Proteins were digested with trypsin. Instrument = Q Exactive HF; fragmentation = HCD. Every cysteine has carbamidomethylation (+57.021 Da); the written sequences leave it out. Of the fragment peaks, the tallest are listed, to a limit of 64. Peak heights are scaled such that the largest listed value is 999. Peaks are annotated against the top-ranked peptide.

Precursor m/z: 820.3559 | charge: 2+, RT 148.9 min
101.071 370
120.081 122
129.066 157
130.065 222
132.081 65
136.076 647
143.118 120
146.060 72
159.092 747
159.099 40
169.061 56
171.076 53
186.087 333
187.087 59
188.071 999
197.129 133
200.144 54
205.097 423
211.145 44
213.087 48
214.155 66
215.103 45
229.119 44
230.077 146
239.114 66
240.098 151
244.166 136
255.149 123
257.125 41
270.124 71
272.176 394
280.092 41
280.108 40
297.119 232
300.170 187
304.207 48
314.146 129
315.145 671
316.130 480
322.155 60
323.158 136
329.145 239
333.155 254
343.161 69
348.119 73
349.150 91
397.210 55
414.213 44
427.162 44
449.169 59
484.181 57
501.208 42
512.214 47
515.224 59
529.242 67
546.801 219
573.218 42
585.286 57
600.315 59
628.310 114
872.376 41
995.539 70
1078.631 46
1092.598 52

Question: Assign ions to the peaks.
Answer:
imm(Q) 101.071
imm(Y) 136.076
imm(W) 159.092
y1-H2O 187.087
y1 205.097
a2 272.176
b2 300.170
int(GQQ) 314.146
y2-H2O 315.145
y2-NH3 316.130
int(NDV) 329.145
y2 333.155
int(IND) 343.161
int(YGQ) 349.150
b3 414.213
y4-NH3 501.208
b4-NH3 512.214
b4 529.242
a5 600.315
b5 628.310
b7 872.376

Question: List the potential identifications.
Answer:
#1 WINDVEDSYGQQW [high, 99%]

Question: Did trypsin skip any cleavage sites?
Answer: No site was missed.

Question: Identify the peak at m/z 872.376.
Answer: m/z 872.376 = b7; the first 7 residues (WINDVED), charge 1+.

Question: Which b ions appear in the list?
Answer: b2, b3, b4, b5 and b7.